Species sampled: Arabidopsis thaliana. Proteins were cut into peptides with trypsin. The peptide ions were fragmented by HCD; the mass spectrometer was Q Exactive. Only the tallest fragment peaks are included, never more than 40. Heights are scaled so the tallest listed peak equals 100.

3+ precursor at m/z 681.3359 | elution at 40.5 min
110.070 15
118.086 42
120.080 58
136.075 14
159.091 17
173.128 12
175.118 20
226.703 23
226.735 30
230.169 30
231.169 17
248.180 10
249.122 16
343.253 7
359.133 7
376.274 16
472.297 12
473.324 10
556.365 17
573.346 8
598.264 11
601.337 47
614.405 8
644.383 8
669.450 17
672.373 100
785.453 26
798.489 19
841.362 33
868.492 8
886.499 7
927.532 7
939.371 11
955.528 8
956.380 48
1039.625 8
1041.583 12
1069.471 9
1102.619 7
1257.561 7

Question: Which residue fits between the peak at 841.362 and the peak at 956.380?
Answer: The difference is 115.018, which corresponds to asparagine (N) with deamidation, residue mass 115.027.

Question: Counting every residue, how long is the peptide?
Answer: Residue count: 15.

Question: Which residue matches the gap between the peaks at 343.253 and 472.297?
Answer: With a residue mass of 129.043, glutamate (E) matches the gap of 129.044.

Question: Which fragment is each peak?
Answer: 136.075 = Imm-Y; 159.091 = Imm-W; 175.118 = y1; 230.169 = cleaved tag; 343.253 = b1; 359.133 = internal N[+0.9840]GW; 472.297 = b2; 573.346 = a3; 598.264 = y4; 601.337 = b3; 644.383 = a4; 672.373 = b4; 785.453 = b5; 841.362 = y6; 868.492 = b6-18; 886.499 = b6; 939.371 = y7-17; 955.528 = b7-18; 956.380 = y7; 1069.471 = y8; 1257.561 = y10

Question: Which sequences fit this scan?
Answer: [+229.1629]-LEEAITSIN[+0.9840]GWYMER [confident, 99%]

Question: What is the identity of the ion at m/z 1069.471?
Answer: The ion y8 gives the peak at m/z 1069.471; it corresponds to the last 8 residues (INGWYMER), charge 1+.

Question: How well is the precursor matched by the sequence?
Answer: The error is -8.3 ppm, given a calculated m/z of 681.3416.

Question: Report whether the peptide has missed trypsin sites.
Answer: Count: 0.